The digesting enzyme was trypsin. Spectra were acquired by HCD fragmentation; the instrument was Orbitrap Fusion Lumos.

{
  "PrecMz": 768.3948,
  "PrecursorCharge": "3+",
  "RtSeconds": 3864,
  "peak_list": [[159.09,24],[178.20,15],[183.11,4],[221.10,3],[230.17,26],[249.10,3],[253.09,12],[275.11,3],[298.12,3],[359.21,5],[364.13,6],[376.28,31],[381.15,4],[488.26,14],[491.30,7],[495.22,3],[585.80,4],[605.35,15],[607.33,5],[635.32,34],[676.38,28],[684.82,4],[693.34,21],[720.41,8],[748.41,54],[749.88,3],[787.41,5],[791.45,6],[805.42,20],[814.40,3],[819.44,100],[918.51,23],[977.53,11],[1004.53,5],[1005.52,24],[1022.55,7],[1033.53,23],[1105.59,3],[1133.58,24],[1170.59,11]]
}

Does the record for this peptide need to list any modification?
Yes, the peptide has a TMT 6/10/11-plex tag on the N-terminus and a TMT 6/10/11-plex tag on K15.

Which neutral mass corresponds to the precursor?
The m/z less the proton mass (1.00728), all multiplied by 3, is 2302.163 Da.

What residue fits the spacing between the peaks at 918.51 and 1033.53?
The gap is 115.02, which matches aspartate (D), residue mass 115.03.

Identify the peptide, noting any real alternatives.
[+229.1629]-EEFLAWQHDLEANDK[+229.1629] [high]

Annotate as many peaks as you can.
imm(W) = 159.09, tag ion = 230.17, HD internal = 253.09, b1 = 359.21, y1 = 376.28, QHD internal = 381.15, b2 = 488.26, y2 = 491.30, HDLE internal = 495.22, y8++ = 585.80, y3 = 605.35, a3 = 607.33, b3 = 635.32, y4 = 676.38, b9-NH3++ = 684.82, b9++ = 693.34, a4 = 720.41, b4 = 748.41, b10++ = 749.88, y5-H2O = 787.41, a5 = 791.45, y5 = 805.42, b11++ = 814.40, b5 = 819.44, y6 = 918.51, a6 = 977.53, b6 = 1005.52, y7 = 1033.53, a7 = 1105.59, b7 = 1133.58, y8 = 1170.59

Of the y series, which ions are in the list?
y1, y2, y3, y4, y5, y6, y7 and y8.

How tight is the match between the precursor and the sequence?
The m/z calculates to 768.3951, so the error is -0.4 ppm.

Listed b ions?
b1, b2, b3, b4, b5, b6, b7, b9, b10 and b11.